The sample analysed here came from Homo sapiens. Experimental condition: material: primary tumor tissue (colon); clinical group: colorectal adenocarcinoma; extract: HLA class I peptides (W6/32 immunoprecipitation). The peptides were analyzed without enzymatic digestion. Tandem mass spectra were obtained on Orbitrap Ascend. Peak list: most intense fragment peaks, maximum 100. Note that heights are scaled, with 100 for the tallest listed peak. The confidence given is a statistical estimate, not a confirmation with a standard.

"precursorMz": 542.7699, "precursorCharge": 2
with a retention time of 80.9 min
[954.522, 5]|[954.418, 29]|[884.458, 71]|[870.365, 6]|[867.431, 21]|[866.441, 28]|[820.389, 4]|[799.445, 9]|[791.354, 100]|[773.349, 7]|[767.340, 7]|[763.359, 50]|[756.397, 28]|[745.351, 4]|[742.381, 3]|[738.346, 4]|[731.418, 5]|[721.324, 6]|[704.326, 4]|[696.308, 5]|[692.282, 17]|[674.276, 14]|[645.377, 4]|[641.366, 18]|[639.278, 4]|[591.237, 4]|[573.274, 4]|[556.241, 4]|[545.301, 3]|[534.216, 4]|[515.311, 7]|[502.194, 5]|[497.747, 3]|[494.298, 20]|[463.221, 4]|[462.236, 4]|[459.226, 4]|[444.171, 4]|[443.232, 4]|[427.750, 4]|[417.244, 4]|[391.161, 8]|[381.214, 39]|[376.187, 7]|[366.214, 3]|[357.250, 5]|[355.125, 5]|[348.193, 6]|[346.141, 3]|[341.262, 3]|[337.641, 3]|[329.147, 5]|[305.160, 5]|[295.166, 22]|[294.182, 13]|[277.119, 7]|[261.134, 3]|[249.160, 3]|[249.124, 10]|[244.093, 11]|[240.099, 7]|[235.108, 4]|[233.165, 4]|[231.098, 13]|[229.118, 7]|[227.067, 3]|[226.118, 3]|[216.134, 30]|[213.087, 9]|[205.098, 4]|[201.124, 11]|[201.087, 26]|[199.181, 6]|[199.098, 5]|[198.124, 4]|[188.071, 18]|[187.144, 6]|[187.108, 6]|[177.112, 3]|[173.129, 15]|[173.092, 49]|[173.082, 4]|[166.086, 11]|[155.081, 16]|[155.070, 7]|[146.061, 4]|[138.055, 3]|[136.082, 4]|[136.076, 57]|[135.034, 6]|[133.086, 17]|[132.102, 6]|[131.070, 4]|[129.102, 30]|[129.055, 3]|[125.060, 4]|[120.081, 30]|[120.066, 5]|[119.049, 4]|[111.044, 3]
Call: AEQDFISKF
Match probability: 0.99
Other candidates: none
Molecular formula: C50H73N11O16
Monoisotopic mass: 1083.5237 Da
Bond coverage: 7 of 8
Source protein: Exocyst complex component 1 (EXOC1, Q9NV70)
Order not fixed by the main ion series: A1-E2
Assigned peaks: 120.081 -> imm. F, 166.086 -> y1, 173.092 -> a2, 173.129 -> int(IS-CO), 198.124 -> int(SK-H2O), 201.087 -> b2, 201.124 -> int(IS), 216.134 -> int(SK), 244.093 -> int(QD), 294.182 -> y2, 329.147 -> b3, 348.193 -> int(FIS), 376.187 -> int(DFI), 381.214 -> y3, 391.161 -> int(QDF), 444.171 -> b4, 463.221 -> int(DFIS), 494.298 -> y4, 591.237 -> b5, 641.366 -> y5, 704.326 -> b6, 756.397 -> y6, 763.359 -> a7, 773.349 -> b7-H2O, 791.354 -> b7, 866.441 -> y7-H2O, 867.431 -> y7-NH3, 884.458 -> y7